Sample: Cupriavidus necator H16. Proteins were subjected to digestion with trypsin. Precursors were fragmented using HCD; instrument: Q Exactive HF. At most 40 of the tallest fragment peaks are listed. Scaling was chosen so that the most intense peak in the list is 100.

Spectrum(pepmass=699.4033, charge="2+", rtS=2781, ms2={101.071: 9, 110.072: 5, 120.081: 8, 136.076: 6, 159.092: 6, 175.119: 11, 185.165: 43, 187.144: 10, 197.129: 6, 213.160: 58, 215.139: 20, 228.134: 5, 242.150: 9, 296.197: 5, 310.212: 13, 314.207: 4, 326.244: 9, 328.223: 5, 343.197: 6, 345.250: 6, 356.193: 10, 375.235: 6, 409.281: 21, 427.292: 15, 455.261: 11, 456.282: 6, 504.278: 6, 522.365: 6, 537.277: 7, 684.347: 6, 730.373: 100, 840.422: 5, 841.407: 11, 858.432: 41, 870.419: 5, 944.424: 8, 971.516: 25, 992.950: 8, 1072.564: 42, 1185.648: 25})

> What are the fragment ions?
175.119 (y1); 375.235 (y3); 504.278 (y4); 730.373 (y6); 858.432 (y7); 971.516 (y8); 1072.564 (y9); 1185.648 (y10); 213.160 (b2); 326.244 (b3); 427.292 (b4); 840.422 (y7-H2O); 841.407 (y7-NH3); 409.281 (b4-H2O); 522.365 (b5-H2O); 185.165 (a2); 187.144 (int. IT-CO); 197.129 (int. IT-H2O); 215.139 (int. IT); 242.150 (int. LQ); 296.197 (int. VIT-H2O); 310.212 (int. ITL-H2O); 314.207 (int. VIT); 328.223 (int. ITL); 343.197 (int. TLQ); 456.282 (int. ITLQ); 101.071 (Imm-Q)

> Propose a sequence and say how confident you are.
1) LVITLQPEESIR, 0.99

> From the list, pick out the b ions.
b2, b3 and b4.

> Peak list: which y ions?
y1, y3, y4, y6, y7, y8, y9 and y10.

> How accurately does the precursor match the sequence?
Against the calculated m/z of 699.4036, the error is -0.4 ppm.

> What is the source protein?
Glucose-6-phosphate 1-dehydrogenase (zwf2, Q0K136), residues 381 to 392.